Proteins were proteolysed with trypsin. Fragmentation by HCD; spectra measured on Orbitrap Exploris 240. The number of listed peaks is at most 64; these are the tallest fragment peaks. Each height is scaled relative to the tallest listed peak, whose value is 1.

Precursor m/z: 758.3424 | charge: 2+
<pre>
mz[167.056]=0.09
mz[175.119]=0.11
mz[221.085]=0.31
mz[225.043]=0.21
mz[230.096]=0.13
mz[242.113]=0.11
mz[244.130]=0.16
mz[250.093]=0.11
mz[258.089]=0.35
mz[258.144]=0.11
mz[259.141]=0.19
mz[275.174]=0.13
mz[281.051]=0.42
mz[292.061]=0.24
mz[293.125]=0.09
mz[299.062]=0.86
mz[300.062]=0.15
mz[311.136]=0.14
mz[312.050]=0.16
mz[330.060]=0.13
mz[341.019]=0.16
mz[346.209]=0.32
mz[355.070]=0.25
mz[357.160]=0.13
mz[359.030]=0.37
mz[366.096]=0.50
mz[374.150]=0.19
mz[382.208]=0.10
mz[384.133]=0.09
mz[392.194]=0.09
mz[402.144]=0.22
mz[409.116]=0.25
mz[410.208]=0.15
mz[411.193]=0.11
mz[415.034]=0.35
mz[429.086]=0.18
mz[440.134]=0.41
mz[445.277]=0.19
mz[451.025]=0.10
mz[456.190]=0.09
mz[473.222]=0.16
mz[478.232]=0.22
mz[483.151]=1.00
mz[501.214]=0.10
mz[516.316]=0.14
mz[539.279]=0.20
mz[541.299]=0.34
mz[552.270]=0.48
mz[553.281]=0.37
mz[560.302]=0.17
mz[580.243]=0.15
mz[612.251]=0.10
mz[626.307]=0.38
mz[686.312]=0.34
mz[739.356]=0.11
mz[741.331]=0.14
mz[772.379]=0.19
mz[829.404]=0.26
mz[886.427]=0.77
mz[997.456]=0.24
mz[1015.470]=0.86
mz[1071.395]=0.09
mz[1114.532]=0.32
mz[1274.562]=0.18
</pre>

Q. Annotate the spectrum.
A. 1015.470 = y10; 886.427 = y9; 686.312 = y13(2+); 1114.532 = y11; 346.209 = y3; 829.404 = y8; 997.456 = y10-H2O; 402.144 = b4; 374.150 = a4; 445.277 = y4; 772.379 = y7; 1274.562 = y12; 560.302 = y5; 357.160 = int. PC(+57.02)V; 275.174 = y2; 242.113 = b3; 258.144 = y2-NH3; 612.251 = b6-H2O; 501.214 = b5; 1071.395 = b11; 384.133 = b4-H2O

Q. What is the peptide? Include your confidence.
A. SGPC(+57.02)VEGGPDDVAQK (prob. 99%)